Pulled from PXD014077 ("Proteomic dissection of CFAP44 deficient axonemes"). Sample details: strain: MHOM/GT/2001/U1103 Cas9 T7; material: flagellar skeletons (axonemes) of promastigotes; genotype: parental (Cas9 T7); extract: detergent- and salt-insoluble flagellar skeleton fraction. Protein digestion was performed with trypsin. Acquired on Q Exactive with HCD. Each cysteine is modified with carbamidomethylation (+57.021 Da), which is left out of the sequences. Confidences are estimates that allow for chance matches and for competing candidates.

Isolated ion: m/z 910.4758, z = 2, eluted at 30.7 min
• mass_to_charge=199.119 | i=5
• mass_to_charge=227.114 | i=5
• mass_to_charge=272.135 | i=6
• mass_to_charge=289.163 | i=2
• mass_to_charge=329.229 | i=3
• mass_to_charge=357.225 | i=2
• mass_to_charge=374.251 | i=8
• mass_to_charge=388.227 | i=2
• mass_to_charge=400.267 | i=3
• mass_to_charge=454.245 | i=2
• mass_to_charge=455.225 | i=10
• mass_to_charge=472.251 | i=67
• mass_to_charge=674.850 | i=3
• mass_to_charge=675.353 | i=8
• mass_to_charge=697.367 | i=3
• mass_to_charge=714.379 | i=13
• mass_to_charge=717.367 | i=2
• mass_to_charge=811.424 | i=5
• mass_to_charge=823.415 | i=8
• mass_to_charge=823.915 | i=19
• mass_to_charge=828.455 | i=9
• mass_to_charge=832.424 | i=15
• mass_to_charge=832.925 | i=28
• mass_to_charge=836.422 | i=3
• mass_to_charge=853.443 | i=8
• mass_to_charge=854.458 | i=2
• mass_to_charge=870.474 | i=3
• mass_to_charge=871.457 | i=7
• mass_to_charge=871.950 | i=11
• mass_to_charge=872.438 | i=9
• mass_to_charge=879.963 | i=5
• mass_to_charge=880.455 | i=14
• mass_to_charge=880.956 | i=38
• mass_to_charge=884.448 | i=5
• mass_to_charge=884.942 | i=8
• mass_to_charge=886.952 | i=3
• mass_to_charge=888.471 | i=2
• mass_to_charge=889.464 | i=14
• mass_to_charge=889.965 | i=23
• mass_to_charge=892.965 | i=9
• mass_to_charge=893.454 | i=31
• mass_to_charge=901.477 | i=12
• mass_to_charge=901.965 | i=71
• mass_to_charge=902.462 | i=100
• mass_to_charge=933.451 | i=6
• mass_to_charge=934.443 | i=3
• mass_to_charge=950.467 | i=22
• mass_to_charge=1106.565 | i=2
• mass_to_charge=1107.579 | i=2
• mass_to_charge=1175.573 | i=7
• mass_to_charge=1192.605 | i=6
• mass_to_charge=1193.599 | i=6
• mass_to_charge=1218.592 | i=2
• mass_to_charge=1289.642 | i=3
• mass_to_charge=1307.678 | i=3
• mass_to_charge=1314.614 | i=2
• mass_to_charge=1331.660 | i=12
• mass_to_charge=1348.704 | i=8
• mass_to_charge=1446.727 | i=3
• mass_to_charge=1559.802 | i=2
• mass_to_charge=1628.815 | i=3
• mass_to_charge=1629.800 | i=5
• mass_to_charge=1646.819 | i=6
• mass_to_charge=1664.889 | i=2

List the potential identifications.
RSLDIERPSYTNVNR (prob. 99%)

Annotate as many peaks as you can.
227.114 is b2-17, 272.135 is y2-17, 289.163 is y2, 329.229 is a3, 357.225 is b3, 388.227 is y3, 454.245 is b4-18, 455.225 is b4-17, 472.251 is b4, 674.850 is y11^2, 714.379 is b6, 823.415 is b14^2, 823.915 is y14-17^2, 832.424 is y14^2, 832.925 is y14^2 iso1, 853.443 is b7-17, 870.474 is b7, 901.477 is p-18^2, 901.965 is p-17^2, 902.462 is p-17^2 iso1, 933.451 is y8-17, 950.467 is y8, 1106.565 is y9, 1218.592 is y10-17, 1331.660 is y11-17, 1348.704 is y11, 1559.802 is y13-17, 1628.815 is b14-17, 1646.819 is y14-17

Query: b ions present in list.
b3, b4, b6, b7 and b14.

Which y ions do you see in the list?
y2, y3, y8, y9, y11 and y14.

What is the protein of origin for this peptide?
Tubulin alpha chain (LMXM_13_0280, E9AP62), residues 312 to 326; number of other genes with the same peptide: 1.